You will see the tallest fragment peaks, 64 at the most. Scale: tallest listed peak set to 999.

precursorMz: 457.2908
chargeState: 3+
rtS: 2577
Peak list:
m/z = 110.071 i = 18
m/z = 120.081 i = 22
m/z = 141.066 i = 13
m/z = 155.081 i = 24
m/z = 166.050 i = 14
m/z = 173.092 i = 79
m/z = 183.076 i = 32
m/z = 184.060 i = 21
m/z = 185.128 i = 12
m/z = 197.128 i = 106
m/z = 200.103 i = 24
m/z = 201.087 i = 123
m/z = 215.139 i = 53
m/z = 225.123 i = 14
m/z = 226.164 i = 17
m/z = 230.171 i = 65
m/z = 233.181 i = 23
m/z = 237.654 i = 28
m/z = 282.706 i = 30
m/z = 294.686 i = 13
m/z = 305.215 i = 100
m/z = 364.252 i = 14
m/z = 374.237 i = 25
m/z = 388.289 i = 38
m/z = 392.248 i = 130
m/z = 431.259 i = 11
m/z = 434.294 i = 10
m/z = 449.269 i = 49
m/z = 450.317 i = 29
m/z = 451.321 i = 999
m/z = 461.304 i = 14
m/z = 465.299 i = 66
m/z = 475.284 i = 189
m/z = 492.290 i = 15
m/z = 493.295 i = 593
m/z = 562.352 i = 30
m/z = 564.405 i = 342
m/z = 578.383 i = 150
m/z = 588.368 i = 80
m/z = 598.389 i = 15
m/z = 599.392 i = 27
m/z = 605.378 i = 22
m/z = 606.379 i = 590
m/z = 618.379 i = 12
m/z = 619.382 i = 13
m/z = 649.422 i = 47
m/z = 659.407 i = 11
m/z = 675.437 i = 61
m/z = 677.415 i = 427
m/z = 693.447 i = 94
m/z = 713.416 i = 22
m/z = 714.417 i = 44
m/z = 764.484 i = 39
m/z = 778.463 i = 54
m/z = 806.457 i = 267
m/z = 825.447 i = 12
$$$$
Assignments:
ion	m/z
y1	451.321
y1++	226.164
y2	564.405
y2++	282.706
y3	693.447
y4	764.484
b1	392.248
b2	493.295
b3	606.379
b4	677.415
b5	806.457
y1-NH3	434.294
y3-H2O	675.437
b2-H2O	475.284
b3-H2O	588.368
b4-H2O	659.407
a1	364.252
a2	465.299
a3	578.383
a4	649.422
a5	778.463
internal AE-CO	173.092
internal AE-H2O	183.076
internal LA	185.128
internal TL-H2O	197.128
internal AE	201.087
internal TL	215.139
whole tag	305.215
Sequence: (tmtpro)-STLAELK(tmtpro) (98%)
Formula: C49[13C]14H110N10[15N]4O18
Monoisotopic mass: 1368.8474 Da
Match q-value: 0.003
From protein: Mitotic checkpoint serine/threonine-protein kinase BUB1 beta (BUB1B, O60566)
Residues: 225-231
Residues the ladder does not order: none

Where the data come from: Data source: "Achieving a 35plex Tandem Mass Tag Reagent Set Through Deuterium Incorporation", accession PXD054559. Material from Homo sapiens was analysed. Sample conditions: material: cells. Enzyme: trypsin. Note that fragmentation was by HCD.